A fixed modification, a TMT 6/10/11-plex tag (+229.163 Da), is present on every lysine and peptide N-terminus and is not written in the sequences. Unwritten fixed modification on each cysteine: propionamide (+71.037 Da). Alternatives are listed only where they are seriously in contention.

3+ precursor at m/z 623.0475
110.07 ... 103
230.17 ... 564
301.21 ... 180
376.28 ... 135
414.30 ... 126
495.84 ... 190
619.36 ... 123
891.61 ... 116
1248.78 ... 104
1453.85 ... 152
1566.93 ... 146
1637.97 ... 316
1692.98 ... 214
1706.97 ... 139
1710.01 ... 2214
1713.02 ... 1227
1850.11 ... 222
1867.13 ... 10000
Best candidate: ALYNSIKNEK, probable, 90%
Mods: only the fixed ones | Monoisotopic mass: 1866.1183 Da | Mass error: +1.3 ppm | Matched intensity: 71% | Bond coverage: 4 of 9 | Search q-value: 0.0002 | Source protein: PH and SEC7 domain-containing protein 3 (Psd3, Q2PFD7) | Position in protein: 715-724 | Neutral mass: 1866.121 Da | Order not fixed by the main ion series: Y3-K7, N8-E9
Annotated peaks:
230.17: intact tag
301.21: b1
376.28: y1
414.30: b2
619.36: y3
1248.78: b7
1453.85: y8
1566.93: y9
1867.13: precursor

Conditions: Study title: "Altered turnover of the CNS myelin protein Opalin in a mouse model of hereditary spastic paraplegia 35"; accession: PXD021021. The sample comes from Mus musculus. The sample: material: brain myelin; mixed conditions: wild type and FA2H knockout at 6, 13 and 17 months. Proteolytic enzyme: trypsin. Measured on LTQ Orbitrap Velos. The peak lists were processed by MaxQuant, which moves fragments of known charge to their 1+ m/z.